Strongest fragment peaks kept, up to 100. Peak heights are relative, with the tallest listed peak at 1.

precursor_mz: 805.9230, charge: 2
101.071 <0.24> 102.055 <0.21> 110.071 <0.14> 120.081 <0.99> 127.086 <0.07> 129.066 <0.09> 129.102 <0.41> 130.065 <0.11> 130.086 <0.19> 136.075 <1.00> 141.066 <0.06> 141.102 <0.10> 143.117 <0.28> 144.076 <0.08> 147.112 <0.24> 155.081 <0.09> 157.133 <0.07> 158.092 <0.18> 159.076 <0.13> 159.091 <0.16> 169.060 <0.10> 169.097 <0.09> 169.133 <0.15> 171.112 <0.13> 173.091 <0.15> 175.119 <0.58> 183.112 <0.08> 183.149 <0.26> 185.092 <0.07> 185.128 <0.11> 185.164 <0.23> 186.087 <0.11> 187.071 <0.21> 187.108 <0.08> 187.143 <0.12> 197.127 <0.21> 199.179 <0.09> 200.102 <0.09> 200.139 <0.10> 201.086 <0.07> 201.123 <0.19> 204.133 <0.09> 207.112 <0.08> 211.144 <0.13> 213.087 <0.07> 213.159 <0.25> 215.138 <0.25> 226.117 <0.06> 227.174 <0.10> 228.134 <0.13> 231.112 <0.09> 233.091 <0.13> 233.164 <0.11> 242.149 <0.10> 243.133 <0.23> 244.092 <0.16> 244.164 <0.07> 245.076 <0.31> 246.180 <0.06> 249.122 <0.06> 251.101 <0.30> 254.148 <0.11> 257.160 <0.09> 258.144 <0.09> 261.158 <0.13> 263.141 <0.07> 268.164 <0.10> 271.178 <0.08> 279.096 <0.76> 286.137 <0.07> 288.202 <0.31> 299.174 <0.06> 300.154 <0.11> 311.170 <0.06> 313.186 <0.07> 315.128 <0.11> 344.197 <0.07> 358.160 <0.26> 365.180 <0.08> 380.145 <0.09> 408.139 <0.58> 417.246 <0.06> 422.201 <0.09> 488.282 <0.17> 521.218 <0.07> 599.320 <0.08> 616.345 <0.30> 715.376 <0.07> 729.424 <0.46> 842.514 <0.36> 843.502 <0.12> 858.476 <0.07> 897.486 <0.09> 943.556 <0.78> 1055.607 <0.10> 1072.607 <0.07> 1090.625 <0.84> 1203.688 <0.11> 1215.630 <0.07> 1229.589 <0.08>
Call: YDELFTLIQAELR
P(correct): 99%
PTMs: none | Backbone bonds with an ion: 11 of 12 | Residues whose order the peaks leave open: Y1-D2
Annotation:
mz,ion
136.08,immonium Y
120.08,immonium F
1090.63,y9
943.56,y8
279.10,b2
408.14,b3
175.12,y1
729.42,y6
842.51,y7
288.20,y2
245.08,DE internal
616.35,y5
251.10,a2
358.16,DEL internal
215.14,TL internal
101.07,immonium Q
243.13,EL internal
102.06,immonium E
197.13,TL-H2O internal
158.09,y1-NH3
488.28,y4
173.09,AE-CO internal
261.16,LF internal
187.14,TL-CO internal
233.16,LF-CO internal
227.17,LI internal
242.15,IQ internal
199.18,LI-CO internal
380.15,a3
200.10,QA internal
231.11,FT-H2O internal
271.18,y2-NH3
599.32,y5-NH3
201.09,AE internal
1072.61,y9-H2O
521.22,b4
313.19,IQA internal
249.12,FT internal
417.25,y3

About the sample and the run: The enzyme used for digestion was trypsin. Fragment spectra were generated by HCD and measured on Q Exactive HF.